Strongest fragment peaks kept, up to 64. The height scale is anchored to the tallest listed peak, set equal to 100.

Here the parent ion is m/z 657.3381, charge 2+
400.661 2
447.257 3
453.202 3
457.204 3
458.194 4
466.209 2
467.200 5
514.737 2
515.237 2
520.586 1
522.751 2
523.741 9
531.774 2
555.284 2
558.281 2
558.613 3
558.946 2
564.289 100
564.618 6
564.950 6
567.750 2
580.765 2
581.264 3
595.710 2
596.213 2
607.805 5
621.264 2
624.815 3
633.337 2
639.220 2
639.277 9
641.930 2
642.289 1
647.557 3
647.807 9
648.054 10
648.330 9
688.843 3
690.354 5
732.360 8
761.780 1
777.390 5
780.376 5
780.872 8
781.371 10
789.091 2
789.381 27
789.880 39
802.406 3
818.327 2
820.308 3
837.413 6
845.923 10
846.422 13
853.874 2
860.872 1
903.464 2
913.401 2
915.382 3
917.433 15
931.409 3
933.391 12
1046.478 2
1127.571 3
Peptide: VSPIN[+0.9840]GDLDGLGR
Certainty: 25%
Not ruled out: other 75%
Ions assigned: y8 at 802.406, y9 at 917.433, y11 at 1127.571, y11++ at 564.289, y12++ at 607.805, y11-H2O++ at 555.284, b8-NH3 at 780.376, precursor-H2O++ at 648.330

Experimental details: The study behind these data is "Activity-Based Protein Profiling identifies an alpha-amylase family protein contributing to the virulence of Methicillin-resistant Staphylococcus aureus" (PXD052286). Species sampled: Staphylococcus aureus. The sample: strain: USA300 JE2; material: cells; medium: tryptic soy agar with 100 mM MgCl2; time: 24 h growth; extract: streptavidin enrichment of probe-labelled proteins. The digestion used trypsin. Run on LTQ Orbitrap, fragmented with CID.